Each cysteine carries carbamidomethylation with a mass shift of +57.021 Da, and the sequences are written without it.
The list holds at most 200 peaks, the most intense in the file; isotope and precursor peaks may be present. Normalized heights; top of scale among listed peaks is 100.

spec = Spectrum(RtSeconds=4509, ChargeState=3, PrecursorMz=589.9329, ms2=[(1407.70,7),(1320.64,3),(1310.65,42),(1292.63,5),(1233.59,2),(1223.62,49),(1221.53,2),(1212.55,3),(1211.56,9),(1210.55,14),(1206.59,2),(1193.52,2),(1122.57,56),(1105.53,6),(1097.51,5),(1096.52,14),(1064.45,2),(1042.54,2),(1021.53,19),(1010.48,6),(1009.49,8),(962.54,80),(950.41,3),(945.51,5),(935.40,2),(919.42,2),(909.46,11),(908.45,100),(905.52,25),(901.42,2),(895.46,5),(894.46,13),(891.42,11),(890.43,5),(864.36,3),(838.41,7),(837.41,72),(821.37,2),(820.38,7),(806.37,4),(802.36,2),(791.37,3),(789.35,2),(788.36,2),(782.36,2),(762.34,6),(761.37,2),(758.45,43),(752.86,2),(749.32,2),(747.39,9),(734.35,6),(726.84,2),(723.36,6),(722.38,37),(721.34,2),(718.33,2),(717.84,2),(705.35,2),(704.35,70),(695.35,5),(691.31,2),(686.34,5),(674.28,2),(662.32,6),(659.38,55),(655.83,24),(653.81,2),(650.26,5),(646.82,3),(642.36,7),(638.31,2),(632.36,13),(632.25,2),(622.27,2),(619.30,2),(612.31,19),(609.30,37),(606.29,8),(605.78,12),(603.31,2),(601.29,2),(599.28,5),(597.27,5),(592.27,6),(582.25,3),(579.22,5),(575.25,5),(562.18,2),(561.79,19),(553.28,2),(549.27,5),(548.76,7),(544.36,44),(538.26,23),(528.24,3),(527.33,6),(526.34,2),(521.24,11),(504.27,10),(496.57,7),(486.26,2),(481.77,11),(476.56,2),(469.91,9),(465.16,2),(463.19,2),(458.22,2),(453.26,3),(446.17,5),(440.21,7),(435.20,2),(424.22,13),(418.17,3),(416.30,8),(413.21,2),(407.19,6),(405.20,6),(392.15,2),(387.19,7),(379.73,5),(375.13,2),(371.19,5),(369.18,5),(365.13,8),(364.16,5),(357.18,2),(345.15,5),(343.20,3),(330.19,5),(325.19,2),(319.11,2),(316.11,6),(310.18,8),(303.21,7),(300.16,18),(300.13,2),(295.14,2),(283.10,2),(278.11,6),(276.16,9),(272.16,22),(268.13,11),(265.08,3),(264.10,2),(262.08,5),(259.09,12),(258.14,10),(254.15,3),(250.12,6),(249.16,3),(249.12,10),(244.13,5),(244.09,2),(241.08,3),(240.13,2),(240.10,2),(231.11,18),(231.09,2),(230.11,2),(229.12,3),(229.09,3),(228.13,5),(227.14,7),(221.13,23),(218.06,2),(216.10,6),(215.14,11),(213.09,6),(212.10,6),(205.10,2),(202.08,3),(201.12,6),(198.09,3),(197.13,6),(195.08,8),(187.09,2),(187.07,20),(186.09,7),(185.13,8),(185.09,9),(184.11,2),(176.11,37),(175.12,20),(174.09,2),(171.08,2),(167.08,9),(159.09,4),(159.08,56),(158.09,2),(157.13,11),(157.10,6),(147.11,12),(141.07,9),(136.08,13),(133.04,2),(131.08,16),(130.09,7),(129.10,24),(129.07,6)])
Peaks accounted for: 129.10 = y1-H2O, 130.09 = y1-NH3, 147.11 = y1, 159.08 = a2, 187.07 = b2, 258.14 = y2-H2O, 276.16 = y2, 316.11 = b3, 387.19 = y3-H2O, 405.20 = y3, 504.27 = y4, 548.76 = y9²⁺, 549.27 = y9²⁺ iso1, 597.27 = y10-NH3²⁺, 605.78 = y10²⁺, 606.29 = y10²⁺ iso1, 632.36 = y5, 653.81 = y11-NH3²⁺, 662.32 = y11²⁺, 717.84 = y12-H2O²⁺, 718.33 = y12-NH3²⁺, 726.84 = y12²⁺, 747.39 = y6, 782.36 = y13-H2O²⁺, 791.37 = y13²⁺, 894.46 = y7, 895.46 = y7 iso1, 1009.49 = y8, 1010.48 = y8 iso1, 1096.52 = y9, 1097.51 = y9 iso1, 1193.52 = y10-NH3, 1210.55 = y10, 1211.56 = y10 iso1, 1212.55 = y10 iso2
Best hit: DAEEINSDFDKVEEK
Estimated probability: 0.90
Alternative assignments: n/a
PTMs: none
Monoisotopic mass: 1766.7847 Da
Mass error: -4.4 ppm
Share of listed intensity explained: 17%
Bonds covered: 13 of 14
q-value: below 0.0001
Residues whose order the peaks leave open: D1-A2
Likely co-fragmented peptide: SAIADLANNYK (2+, m/z 590.31): 272.16 = b3, 310.18 = y2, 343.20 = b4, 424.22 = y3, 458.22 = b5, 538.26 = y4, 609.30 = y5, 722.38 = y6, 837.41 = y7, 908.45 = y8, 1021.53 = y9

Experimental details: Sample from Mytilus edulis. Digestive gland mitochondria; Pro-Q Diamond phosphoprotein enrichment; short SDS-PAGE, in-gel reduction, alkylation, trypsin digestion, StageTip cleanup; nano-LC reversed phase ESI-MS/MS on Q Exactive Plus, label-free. The proteins were cleaved with trypsin.